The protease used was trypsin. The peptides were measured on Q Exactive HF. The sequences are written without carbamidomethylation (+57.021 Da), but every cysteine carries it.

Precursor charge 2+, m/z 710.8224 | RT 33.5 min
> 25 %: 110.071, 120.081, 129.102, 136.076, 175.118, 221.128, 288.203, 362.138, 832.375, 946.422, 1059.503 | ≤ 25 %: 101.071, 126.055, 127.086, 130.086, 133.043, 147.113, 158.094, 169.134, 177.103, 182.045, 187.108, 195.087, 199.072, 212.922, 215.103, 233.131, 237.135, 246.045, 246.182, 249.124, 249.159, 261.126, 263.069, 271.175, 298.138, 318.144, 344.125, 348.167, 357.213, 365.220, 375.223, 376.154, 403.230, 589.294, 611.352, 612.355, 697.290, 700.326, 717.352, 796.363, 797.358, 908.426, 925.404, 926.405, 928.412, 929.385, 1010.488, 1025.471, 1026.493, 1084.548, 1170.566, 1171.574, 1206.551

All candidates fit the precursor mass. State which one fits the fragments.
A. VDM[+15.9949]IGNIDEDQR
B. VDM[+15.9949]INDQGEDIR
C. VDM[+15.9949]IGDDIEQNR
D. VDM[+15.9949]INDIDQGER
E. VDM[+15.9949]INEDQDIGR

B, sequence VDM[+15.9949]INDQGEDIR.

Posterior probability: 99%
Ions assigned:
imm. Q 101.071
y1-NH3 158.094
y1 175.118
a2 187.108
b2 215.103
int. M[+15.9949]I-CO 233.131
int. M[+15.9949]I 261.126
int. DM[+15.9949] 263.069
y2-NH3 271.175
y2 288.203
b3-CH4SO 298.138
b3-H2O 344.125
b3 362.138
int. DM[+15.9949]I 376.154
y3 403.230
y5 589.294
y6-NH3 700.326
y6 717.352
y7 832.375
y8-H2O 928.412
y8-NH3 929.385
y8 946.422
y9 1059.503
y10 1206.551